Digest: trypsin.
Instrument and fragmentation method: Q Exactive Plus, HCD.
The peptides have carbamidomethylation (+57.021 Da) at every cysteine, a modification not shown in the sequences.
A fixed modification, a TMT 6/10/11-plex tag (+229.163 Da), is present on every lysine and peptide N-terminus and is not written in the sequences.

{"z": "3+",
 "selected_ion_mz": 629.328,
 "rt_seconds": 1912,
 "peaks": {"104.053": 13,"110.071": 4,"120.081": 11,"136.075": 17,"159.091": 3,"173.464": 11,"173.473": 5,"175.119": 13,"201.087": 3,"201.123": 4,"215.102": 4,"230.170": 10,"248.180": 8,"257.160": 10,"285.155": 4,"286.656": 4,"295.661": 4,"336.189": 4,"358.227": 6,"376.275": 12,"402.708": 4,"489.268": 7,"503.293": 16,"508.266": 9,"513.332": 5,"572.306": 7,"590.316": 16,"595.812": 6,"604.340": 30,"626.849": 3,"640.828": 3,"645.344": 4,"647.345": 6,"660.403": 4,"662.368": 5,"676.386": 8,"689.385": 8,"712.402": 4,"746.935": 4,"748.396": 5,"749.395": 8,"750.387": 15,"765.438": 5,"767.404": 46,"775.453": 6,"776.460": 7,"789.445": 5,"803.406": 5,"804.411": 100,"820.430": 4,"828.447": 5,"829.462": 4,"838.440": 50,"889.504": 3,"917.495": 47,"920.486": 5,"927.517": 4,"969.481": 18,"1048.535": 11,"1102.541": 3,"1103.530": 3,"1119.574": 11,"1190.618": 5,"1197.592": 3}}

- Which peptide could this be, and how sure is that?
  QMTVDLMAYTSQLR
Match probability: 99%

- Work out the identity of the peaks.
  175.119: y1, 503.293: y4, 604.340: y5, 767.404: y6, 838.440: y7, 969.481: y8, 1197.592: y10, 358.227: b1, 489.268: b2, 590.316: b3, 689.385: b4, 804.411: b5, 917.495: b6, 1048.535: b7, 1119.574: b8, 749.395: y6-H2O, 820.430: y7-H2O, 572.306: b3-H2O, 1102.541: b8-NH3, 889.504: a6, 201.123: TV internal, 215.102: VD internal, 104.053: M immonium, 136.075: Y immonium, 230.170: cleaved tag